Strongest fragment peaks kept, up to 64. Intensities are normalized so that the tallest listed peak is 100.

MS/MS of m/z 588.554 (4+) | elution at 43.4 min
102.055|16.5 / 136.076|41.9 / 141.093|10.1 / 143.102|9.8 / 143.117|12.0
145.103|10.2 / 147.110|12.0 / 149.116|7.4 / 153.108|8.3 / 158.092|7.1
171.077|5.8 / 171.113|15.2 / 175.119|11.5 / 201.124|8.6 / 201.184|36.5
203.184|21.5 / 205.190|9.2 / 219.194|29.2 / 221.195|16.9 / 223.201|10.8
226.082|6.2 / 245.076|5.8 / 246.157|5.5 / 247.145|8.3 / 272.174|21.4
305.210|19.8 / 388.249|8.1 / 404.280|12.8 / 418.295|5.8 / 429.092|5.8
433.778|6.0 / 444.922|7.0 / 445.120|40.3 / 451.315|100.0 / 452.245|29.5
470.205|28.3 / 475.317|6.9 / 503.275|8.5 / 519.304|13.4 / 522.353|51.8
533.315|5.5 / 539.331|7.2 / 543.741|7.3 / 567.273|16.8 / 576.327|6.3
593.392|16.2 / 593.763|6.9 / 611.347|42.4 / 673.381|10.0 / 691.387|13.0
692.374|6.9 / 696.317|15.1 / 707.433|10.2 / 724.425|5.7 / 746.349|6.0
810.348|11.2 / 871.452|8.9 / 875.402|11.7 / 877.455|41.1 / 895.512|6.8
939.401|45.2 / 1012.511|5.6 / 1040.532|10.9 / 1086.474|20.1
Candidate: [iTRAQ8plex]-M[Oxidation]DENEFVAVTSTNAAK[iTRAQ8plex]
Posterior probability: 0.99
PTMs: an iTRAQ 8-plex tag on the N-terminus, oxidation on M1 and an iTRAQ 8-plex tag on K16 | Chemical formula: C86[13C]14H163N25[15N]2O35S | Calculated mass: 2350.1936 Da | Explained intensity: 37% | Bond coverage: 11 of 15 | From protein: Dihydropyrimidinase-related protein 4 (Dpysl4, Q62951) | Observed mass: 2350.187 Da | Order taken from the database: V7-T10, S11-T12
Assigned peaks: 451.315 = y1 +K[iTRAQ8plex]; 522.353 = y2 +A; 593.392 = y3 +A; 707.433 = y4 +N; 895.512 = y6 +ST; 452.245 = b1 +[iTRAQ8plex]-M[Oxidation]; 567.273 = b2 +D; 696.317 = b3 +E; 810.348 = b4 +N; 939.401 = b5 +E; 1086.474 = b6 +F; 503.275 = b2-CH4SO; 875.402 = b5-CH4SO; 102.055 = immonium E; 305.210 = tag ion

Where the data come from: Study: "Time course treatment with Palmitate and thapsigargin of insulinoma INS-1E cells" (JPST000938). The specimen is from Rattus rattus. The sample: material: INS-1E insulinoma cells; strain: INS-1E. Enzyme used for proteolysis: trypsin. Instrument: LTQ Orbitrap Velos; fragmentation: HCD.